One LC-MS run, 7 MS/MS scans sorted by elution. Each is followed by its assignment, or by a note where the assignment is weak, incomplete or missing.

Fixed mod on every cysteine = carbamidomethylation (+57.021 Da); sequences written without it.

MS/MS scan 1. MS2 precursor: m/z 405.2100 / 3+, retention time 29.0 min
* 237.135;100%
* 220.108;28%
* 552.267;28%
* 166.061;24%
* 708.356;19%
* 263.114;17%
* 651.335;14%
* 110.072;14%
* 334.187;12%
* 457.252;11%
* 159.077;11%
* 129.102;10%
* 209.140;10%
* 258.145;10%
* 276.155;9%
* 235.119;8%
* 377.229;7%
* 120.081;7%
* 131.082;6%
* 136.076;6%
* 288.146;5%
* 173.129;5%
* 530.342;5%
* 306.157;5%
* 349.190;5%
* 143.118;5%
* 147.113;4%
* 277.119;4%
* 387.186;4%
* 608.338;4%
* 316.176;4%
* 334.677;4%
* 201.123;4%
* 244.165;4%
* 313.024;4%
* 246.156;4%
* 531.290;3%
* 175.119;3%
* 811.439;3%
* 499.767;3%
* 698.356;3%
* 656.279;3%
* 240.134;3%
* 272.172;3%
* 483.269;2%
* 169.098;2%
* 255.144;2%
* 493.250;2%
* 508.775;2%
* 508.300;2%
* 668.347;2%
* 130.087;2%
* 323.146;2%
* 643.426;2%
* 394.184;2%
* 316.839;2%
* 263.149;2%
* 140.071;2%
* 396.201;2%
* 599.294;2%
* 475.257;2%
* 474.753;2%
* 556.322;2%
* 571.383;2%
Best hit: (+42.01)-HPKTGVFEEK (80%); or HPK(+42.01)TGVFEEK (10%)
These differ only in where the modification sits.
What each peak is under the best match:
- y4+, 552.267
- y6+, 708.356
- y5+, 651.335
- immonium H, 110.072
- y1-H2O+, 129.102
- y2-H2O+, 258.145
- y2+, 276.155
- a3+, 377.229
- immonium F, 120.081
- y1+, 147.113
- y3-H2O+, 387.186
- y9-H2O++, 508.775
- y1-NH3+, 130.087
- y7-H2O++, 396.201

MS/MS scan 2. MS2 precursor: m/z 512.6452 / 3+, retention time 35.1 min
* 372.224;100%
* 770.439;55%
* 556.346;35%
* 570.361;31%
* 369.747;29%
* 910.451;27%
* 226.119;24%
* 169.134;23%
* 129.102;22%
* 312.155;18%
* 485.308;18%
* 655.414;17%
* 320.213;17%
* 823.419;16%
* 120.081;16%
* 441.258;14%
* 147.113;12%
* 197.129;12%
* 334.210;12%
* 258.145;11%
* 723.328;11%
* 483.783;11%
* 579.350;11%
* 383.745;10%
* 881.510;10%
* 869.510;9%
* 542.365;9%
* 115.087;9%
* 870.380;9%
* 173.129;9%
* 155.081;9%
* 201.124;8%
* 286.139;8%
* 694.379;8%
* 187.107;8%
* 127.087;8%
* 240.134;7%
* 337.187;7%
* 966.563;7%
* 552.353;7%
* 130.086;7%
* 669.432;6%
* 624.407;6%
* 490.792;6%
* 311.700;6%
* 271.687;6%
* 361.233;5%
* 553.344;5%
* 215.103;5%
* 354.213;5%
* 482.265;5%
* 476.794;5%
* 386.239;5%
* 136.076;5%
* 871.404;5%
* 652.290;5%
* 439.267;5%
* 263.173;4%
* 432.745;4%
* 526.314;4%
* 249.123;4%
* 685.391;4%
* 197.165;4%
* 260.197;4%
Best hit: KEKAIPVDVALPQK (99%)
Mods: none
Calculated mass: 1534.9083 Da
What each peak is:
- y3+, 372.224
- y7+, 770.439
- y5+, 556.346
- b5+, 570.361
- internal PQ, 226.119
- internal PV-CO, 169.134
- y1-H2O+, 129.102
- internal PVD, 312.155
- y4+, 485.308
- y6+, 655.414
- b8++, 441.258
- y1+, 147.113
- internal PV, 197.129
- b6++, 334.210
- b2+, 258.145
- y9++, 483.783
- b7++, 383.745
- b8+, 881.510
- y8+, 869.510
- a5+, 542.365
- internal DVA, 286.139
- internal VD-CO, 187.107
- b2-H2O+, 240.134
- y9+, 966.563
- b5-H2O+, 552.353
- y1-NH3+, 130.086
- b9++, 490.792
- internal VD, 215.103
- y3-H2O+, 354.213
- internal PVDVA, 482.265
- b3+, 386.239
- b4-H2O+, 439.267
- b8-NH3++, 432.745
- b10++, 526.314

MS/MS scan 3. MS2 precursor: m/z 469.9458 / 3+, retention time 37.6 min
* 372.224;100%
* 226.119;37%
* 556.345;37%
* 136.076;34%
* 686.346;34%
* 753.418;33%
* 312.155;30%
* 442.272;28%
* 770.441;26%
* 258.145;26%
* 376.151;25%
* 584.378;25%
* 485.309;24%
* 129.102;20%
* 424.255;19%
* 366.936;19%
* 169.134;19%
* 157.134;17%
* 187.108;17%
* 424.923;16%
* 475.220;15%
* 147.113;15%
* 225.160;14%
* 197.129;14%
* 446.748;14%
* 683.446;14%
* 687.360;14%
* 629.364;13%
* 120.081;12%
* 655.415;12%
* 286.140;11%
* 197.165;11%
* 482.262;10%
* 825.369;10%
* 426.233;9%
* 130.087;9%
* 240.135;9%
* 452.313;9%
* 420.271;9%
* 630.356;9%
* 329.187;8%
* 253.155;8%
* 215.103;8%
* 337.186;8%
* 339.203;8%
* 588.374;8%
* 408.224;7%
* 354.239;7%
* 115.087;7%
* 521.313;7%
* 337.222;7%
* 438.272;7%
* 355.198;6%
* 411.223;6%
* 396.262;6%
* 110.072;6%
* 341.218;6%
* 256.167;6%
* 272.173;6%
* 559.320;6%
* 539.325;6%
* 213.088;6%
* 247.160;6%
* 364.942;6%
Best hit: EKAIPVDVALPQK (99%)
Mods: none
Calculated mass: 1406.8133 Da
What each peak is:
- y3+, 372.224
- internal PQ, 226.119
- y5+, 556.345
- b7+, 753.418
- b3-NH3+, 312.155
- y7+, 770.441
- b2+, 258.145
- y4+, 485.309
- y1-H2O+, 129.102
- b4-H2O+, 424.255
- internal PV-CO, 169.134
- internal VD-CO, 187.108
- y1+, 147.113
- internal PV, 197.129
- y6+, 655.415
- internal DVA, 286.140
- internal PVDVA, 482.262
- y1-NH3+, 130.087
- b2-H2O+, 240.135
- internal VD, 215.103
- internal LPQ, 339.203
- b5-H2O+, 521.313
- y3-NH3+, 355.198
- internal PVDV, 411.223
- b5+, 539.325

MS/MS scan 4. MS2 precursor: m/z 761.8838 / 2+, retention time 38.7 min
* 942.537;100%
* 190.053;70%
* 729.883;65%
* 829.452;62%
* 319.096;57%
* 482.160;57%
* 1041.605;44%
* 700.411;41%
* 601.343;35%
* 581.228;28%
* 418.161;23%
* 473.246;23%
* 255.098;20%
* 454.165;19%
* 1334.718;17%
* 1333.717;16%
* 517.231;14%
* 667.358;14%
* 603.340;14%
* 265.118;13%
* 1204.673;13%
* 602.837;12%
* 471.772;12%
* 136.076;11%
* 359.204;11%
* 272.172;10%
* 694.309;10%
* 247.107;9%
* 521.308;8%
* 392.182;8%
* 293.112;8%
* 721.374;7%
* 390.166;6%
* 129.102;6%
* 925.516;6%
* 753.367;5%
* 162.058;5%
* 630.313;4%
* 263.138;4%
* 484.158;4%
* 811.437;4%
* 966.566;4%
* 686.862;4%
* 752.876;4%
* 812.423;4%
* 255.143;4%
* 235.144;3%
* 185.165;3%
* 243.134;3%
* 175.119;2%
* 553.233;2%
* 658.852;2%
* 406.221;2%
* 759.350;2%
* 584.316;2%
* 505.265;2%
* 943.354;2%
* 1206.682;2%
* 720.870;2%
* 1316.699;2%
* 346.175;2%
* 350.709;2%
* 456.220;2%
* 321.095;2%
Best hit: (+42.01)-M(+15.99)EYVLEVKNSPR (99%)
Mods: acetylation on the N-terminus and oxidation on M1
Calculated mass: 1521.7497 Da
What each peak is:
- y8+, 942.537
- b1+, 190.053
- precursor-CH4SO++, 729.883
- y7+, 829.452
- b2+, 319.096
- b3+, 482.160
- y9+, 1041.605
- y6+, 700.411
- y5+, 601.343
- b4+, 581.228
- b3-CH4SO+, 418.161
- y4+, 473.246
- b2-CH4SO+, 255.098
- a3+, 454.165
- y11+ isotope, 1334.718
- y11+, 1333.717
- b4-CH4SO+, 517.231
- y11++, 667.358
- y10++ isotope, 603.340
- internal EY-CO, 265.118
- y10+, 1204.673
- y10++, 602.837
- y8++, 471.772
- immonium Y, 136.076
- y3+, 359.204
- y2+, 272.172
- b5+, 694.309
- y9++, 521.308
- internal EYV, 392.182
- internal EY, 293.112
- y8-NH3+, 925.516
- precursor-NH3++, 753.367
- a1+, 162.058
- b5-CH4SO+, 630.313
- internal YV, 263.138
- y7-H2O+, 811.437
- precursor-H2O++, 752.876
- y7-NH3+, 812.423
- y2-NH3+, 255.143
- internal YV-CO, 235.144
- internal LE, 243.134
- y1+, 175.119
- a4+, 553.233
- y11-NH3++, 658.852
- y7-H2O++, 406.221
- y5-NH3+, 584.316
- internal EYVL, 505.265
- y6++, 350.709
- y4-NH3+, 456.220

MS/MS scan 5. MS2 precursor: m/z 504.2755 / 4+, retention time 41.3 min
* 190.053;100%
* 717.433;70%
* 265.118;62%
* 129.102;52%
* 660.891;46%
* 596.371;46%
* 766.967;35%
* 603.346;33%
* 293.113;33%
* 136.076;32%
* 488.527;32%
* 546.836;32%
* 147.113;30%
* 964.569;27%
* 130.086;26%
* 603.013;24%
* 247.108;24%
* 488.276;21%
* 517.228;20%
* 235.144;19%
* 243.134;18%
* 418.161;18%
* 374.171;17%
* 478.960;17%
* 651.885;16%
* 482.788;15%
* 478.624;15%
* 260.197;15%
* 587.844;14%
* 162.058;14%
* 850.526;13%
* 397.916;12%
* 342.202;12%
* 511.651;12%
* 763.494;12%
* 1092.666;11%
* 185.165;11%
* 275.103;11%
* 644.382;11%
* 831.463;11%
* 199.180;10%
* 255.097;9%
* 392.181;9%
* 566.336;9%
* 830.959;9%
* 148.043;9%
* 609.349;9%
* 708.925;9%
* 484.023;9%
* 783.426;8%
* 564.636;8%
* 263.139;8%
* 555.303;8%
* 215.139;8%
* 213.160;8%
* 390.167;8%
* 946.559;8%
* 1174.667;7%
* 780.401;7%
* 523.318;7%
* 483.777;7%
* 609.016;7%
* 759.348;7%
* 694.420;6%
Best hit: (+42.01)-M(+15.99)EYVLEVKNSPRHLLK (99%)
Mods: acetylation on the N-terminus and oxidation on M1
Calculated mass: 2013.0717 Da
What each peak is:
- b1+, 190.053
- y12++, 717.433
- internal EY-CO, 265.118
- y1-H2O+, 129.102
- y11++, 660.891
- y10++, 596.371
- y13++, 766.967
- internal EY, 293.113
- immonium Y, 136.076
- precursor-CH4SO++++ isotope, 488.527
- y9++, 546.836
- y1+, 147.113
- y8+, 964.569
- y1-NH3+, 130.086
- precursor-CH4SO++++, 488.276
- b4-CH4SO+, 517.228
- internal YV-CO, 235.144
- internal LE, 243.134
- b3-CH4SO+, 418.161
- internal EYV-H2O, 374.171
- y12+++ isotope, 478.960
- y11-H2O++, 651.885
- y8++, 482.788
- y12+++, 478.624
- y2+, 260.197
- a1+, 162.058
- y7+, 850.526
- y10+++, 397.916
- internal VLE, 342.202
- y13+++, 511.651
- y6+, 763.494
- y9+, 1092.666
- internal VL-CO, 185.165
- internal EY-H2O, 275.103
- b2-CH4SO+, 255.097
- internal EYV, 392.181
- y15+++ isotope, 609.349
- y12-NH3++, 708.925
- internal YV, 263.139
- internal LE-CO, 215.139
- internal VL, 213.160
- y8-H2O+, 946.559
- y15+++, 609.016

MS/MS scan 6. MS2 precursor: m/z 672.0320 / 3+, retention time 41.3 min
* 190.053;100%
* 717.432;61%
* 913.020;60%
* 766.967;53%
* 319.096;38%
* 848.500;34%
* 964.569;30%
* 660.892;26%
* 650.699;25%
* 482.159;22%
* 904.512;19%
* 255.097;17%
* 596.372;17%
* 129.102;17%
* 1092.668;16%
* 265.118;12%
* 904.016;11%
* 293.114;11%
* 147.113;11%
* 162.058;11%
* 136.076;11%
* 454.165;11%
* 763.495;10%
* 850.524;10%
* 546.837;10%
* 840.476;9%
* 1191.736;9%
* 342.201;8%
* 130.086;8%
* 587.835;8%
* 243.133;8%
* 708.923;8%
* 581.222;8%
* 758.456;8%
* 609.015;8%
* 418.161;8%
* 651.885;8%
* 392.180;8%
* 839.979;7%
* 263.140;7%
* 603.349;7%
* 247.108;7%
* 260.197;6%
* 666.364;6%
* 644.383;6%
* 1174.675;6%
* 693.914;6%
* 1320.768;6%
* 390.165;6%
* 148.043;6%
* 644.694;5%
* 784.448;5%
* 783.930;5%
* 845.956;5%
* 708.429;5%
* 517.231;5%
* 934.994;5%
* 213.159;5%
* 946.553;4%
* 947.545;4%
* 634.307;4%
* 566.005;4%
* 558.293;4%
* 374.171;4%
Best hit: (+42.01)-M(+15.99)EYVLEVKNSPRHLLK (99%)
Mods: acetylation on the N-terminus and oxidation on M1
Calculated mass: 2013.0717 Da
What each peak is:
- b1+, 190.053
- y12++, 717.432
- y15++, 913.020
- y13++, 766.967
- b2+, 319.096
- y14++, 848.500
- y8+, 964.569
- y11++, 660.892
- precursor-CH4SO+++, 650.699
- b3+, 482.159
- y15-NH3++, 904.512
- b2-CH4SO+, 255.097
- y10++, 596.372
- y1-H2O+, 129.102
- y9+, 1092.668
- internal EY-CO, 265.118
- y15-H2O++, 904.016
- internal EY, 293.114
- y1+, 147.113
- a1+, 162.058
- immonium Y, 136.076
- a3+, 454.165
- y6+, 763.495
- y7+, 850.524
- y9++, 546.837
- y14-NH3++ isotope, 840.476
- y10+, 1191.736
- internal VLE, 342.201
- y1-NH3+, 130.086
- internal LE, 243.133
- y12-NH3++, 708.923
- b4+, 581.222
- y13-NH3++, 758.456
- y15+++, 609.015
- b3-CH4SO+, 418.161
- y11-H2O++, 651.885
- internal EYV, 392.180
- y14-NH3++, 839.979
- internal YV, 263.140
- y2+, 260.197
- y11+, 1320.768
- y12-H2O++, 708.429
- b4-CH4SO+, 517.231
- internal VL, 213.159
- y8-H2O+, 946.553
- y8-NH3+, 947.545
- y14+++, 566.005
- internal EYV-H2O, 374.171

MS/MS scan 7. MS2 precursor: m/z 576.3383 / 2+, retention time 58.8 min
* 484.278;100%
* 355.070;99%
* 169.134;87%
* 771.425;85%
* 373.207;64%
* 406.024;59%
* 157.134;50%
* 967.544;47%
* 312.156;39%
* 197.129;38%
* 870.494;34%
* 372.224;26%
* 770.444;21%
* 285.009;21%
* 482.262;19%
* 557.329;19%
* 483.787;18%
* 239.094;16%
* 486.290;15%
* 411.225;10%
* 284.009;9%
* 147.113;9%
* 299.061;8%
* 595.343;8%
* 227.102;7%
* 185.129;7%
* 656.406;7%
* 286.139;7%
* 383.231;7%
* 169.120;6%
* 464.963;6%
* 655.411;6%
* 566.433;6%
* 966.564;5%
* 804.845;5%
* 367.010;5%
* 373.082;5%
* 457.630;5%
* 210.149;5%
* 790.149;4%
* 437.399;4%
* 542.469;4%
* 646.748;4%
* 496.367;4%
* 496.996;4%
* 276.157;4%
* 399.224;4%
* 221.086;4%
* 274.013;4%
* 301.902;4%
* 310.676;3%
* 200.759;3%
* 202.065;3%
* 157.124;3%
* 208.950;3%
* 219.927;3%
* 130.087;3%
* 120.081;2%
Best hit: AIPVDVALPQ(+0.98)K (99%)
Mods: deamidation on Q10
Calculated mass: 1150.6598 Da
What each peak is:
- y9++, 484.278
- internal PV-CO, 169.134
- y7+, 771.425
- y3+, 373.207
- a2+, 157.134
- y9+, 967.544
- internal PVD, 312.156
- internal PV, 197.129
- y8+, 870.494
- internal PVDVA, 482.262
- y5+, 557.329
- y4+, 486.290
- internal PVDV, 411.225
- y1+, 147.113
- b6+, 595.343
- internal PQ(+0.98), 227.102
- b2+, 185.129
- y6+, 656.406
- internal DVA, 286.139
- y2+, 276.157
- internal DVAL, 399.224
- y1-NH3+, 130.087

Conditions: Organism: Homo sapiens. Digestion of the proteins employed trypsin. Tandem mass spectra were obtained by HCD.